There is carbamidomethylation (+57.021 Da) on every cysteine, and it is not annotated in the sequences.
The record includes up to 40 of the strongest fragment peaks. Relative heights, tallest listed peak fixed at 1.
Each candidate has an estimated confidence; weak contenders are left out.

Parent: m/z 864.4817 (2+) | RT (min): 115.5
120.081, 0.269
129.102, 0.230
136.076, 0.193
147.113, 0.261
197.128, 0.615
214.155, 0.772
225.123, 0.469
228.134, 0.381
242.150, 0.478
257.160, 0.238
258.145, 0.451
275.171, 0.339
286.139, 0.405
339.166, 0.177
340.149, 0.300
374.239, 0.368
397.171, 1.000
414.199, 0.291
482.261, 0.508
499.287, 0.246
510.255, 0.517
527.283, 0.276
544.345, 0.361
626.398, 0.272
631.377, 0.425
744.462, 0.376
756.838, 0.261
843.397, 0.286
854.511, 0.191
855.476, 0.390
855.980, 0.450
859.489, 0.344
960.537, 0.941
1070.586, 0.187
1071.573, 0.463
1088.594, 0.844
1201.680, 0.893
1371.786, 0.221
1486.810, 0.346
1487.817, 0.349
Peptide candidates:
  QLDGLLQTDLSGLVQK (confidence 99%)
Modifications: none
Monoisotopic mass: 1726.9465 Da
Error: +1.3 ppm
Backbone bonds with an ion: 13 of 15
Precursor neutral mass: 1726.949 Da
Peptide ends: one end was not made by the enzyme
Order not fixed by the main ion series: Q1-L2, G12-L13
Matched peaks: 147.113 is y1, 275.171 is y2, 374.239 is y3, 544.345 is y5, 631.377 is y6, 744.462 is y7, 859.489 is y8, 960.537 is y9, 1088.594 is y10, 1201.680 is y11, 1371.786 is y13, 1486.810 is y14, 242.150 is b2, 414.199 is b4, 527.283 is b5, 129.102 is y1-H2O, 257.160 is y2-H2O, 258.145 is y2-NH3, 1070.586 is y10-H2O, 1071.573 is y10-NH3, 225.123 is b2-NH3, 339.166 is b3-H2O, 340.149 is b3-NH3, 397.171 is b4-NH3, 510.255 is b5-NH3, 214.155 is a2, 499.287 is a5, 855.476 is prec-H2O++, 228.134 is int(VQ), 286.139 is int(LDG), 855.980 is prec-H2O++ 13C, 1487.817 is y14 13C

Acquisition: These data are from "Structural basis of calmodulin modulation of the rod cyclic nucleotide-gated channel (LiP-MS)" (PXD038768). Sampled organism(s): Bos taurus. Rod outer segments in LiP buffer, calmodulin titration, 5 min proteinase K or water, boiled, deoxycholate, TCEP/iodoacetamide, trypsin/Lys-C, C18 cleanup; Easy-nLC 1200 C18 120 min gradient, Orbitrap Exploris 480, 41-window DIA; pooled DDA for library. The sample: material: rod outer segment membranes. Proteins were digested with trypsin. MS instrument: Orbitrap Exploris 480 | fragmentation: HCD.